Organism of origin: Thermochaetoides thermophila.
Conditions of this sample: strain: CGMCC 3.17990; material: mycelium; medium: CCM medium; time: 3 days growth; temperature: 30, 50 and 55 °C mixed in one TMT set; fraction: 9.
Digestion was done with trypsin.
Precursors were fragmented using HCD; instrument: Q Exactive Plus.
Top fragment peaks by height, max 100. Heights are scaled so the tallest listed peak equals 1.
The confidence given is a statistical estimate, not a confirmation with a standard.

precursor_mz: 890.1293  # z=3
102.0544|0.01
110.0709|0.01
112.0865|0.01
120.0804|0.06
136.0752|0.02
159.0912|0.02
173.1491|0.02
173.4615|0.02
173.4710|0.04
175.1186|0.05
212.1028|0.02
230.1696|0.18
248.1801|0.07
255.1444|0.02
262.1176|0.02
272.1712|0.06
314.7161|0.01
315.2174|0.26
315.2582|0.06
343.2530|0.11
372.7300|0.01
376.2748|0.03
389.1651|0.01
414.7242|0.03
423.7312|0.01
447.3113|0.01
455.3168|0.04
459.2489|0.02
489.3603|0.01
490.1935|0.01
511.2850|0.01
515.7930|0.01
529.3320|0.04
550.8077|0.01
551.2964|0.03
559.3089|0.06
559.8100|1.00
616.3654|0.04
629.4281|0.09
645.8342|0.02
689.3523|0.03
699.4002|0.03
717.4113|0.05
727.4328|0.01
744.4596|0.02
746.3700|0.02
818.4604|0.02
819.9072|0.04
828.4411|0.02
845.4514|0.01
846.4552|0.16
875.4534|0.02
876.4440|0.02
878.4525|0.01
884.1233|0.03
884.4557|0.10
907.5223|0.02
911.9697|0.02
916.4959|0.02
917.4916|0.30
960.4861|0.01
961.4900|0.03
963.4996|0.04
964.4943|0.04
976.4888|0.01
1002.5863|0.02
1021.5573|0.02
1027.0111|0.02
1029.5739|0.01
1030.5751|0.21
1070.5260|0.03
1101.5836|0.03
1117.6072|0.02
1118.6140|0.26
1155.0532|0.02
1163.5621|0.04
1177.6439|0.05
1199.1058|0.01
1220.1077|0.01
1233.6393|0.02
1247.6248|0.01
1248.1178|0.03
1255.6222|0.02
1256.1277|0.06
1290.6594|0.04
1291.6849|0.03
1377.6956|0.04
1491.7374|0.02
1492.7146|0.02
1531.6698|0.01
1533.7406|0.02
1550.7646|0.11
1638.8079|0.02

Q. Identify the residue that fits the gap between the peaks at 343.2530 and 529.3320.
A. A residue mass of 186.0793, that of tryptophan (W), matches the observed gap of 186.0790.

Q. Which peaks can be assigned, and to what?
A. 175.1186 is y1 +R, 272.1712 is y2 +P, 629.4281 is y3 +K[TMT6plex], 315.2174 is y3^2+, 744.4596 is y4 +D, 372.7300 is y4^2+, 907.5223 is y5 +Y, 1021.5573 is y6 +N, 511.2850 is y6^2+, 1118.6140 is y7 +P, 559.8100 is y7^2+, 1233.6393 is y8 +D, 1290.6594 is y9 +G, 645.8342 is y9^2+, 1377.6956 is y10 +S, 689.3523 is y10^2+, 1491.7374 is y11 +N, 746.3700 is y11^2+, 1638.8079 is y12 +F, 819.9072 is y12^2+, 876.4440 is y13^2+ +I, 911.9697 is y14^2+ +A, 976.4888 is y15^2+ +E, 1027.0111 is y16^2+ +T, 1070.5260 is y17^2+ +S, 1163.5621 is y18^2+ +W, 343.2530 is b1 +[TMT6plex]-I, 529.3320 is b2 +W, 616.3654 is b3 +S, 717.4113 is b4 +T, 846.4552 is b5 +E, 917.4916 is b6 +A, 1030.5751 is b7 +I, 1177.6439 is b8 +F, 1291.6849 is b9 +N, 1550.7646 is b12 +SGD, 1199.1058 is b17^2+, 1247.6248 is b18^2+ +P, 255.1444 is y2-NH3, 727.4328 is y4-NH3, 1101.5836 is y7-NH3, 550.8077 is y7-H2O^2+, 551.2964 is y7-NH3^2+, 1155.0532 is y18-NH3^2+, 699.4002 is b4-H2O, 828.4411 is b5-H2O, 1533.7406 is b12-NH3, 315.2582 is a1, 818.4604 is a5, 1002.5863 is a7, 884.1233 is precursor-H2O^3+, 884.4557 is precursor-NH3^3+, 212.1028 is internal PN, 262.1176 is internal FN, 389.1651 is internal STEA, 455.3168 is internal K[TMT6plex]P, 490.1935 is internal DPNY, 102.0544 is Imm-E, 112.0865 is Imm-R-NH3, 120.0804 is Imm-F, 136.0752 is Imm-Y, 159.0912 is Imm-W, 230.1696 is tag ion, 1248.1178 is b18^2+ isotope

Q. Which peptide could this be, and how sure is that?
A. {"[TMT6plex]-IWSTEAIFNSGDPNYDK[TMT6plex]PR": 0.99}

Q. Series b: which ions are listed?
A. b1, b2, b3, b4, b5, b6, b7, b8, b9, b12, b17 and b18.